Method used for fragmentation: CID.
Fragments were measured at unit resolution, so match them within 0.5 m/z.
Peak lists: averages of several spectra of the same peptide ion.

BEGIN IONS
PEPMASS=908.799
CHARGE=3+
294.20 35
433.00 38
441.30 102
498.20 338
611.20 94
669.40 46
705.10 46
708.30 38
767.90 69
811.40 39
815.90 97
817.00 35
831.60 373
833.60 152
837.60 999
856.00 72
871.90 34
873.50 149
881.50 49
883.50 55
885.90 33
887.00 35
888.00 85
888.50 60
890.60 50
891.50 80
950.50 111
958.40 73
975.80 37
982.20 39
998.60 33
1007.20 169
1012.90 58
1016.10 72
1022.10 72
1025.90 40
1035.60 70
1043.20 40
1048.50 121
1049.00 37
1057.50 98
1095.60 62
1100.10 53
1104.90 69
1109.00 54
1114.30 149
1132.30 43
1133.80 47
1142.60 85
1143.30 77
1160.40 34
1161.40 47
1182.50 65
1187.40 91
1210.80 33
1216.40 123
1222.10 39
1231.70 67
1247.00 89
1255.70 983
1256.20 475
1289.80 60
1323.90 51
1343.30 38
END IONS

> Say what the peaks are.
m/z 441.30: y3
m/z 498.20: y4
m/z 611.20: y5
m/z 705.10: b14++
m/z 708.30: y13++
m/z 811.40: y7
m/z 871.90: y16++
m/z 883.50: b9
m/z 958.40: y8
m/z 1022.10: b20++
m/z 1048.50: b21-H2O++
m/z 1057.50: b21++
m/z 1095.60: b11
m/z 1114.30: b22++
m/z 1142.60: b23++
m/z 1187.40: y11
m/z 1210.80: b12
m/z 1216.40: b24++
m/z 1247.00: y24-H2O++ or y24-NH3++
m/z 1255.70: y24++
m/z 1289.80: b25++

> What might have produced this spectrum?
TIPNTSGLVVIDVVEGTAM[Oxidation]EALGFM[Oxidation]K, probability 0.99

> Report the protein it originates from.
Protein phosphatase methylesterase 1 (ppe1, Q9P7D2), residues 167 to 192.

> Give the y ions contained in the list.
y3, y4, y5, y7, y8, y11, y13, y16 and y24.

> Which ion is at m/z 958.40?
The peak at m/z 958.40 is assigned to y8, which represents the last 8 residues (MEALGFMK), charge 1+.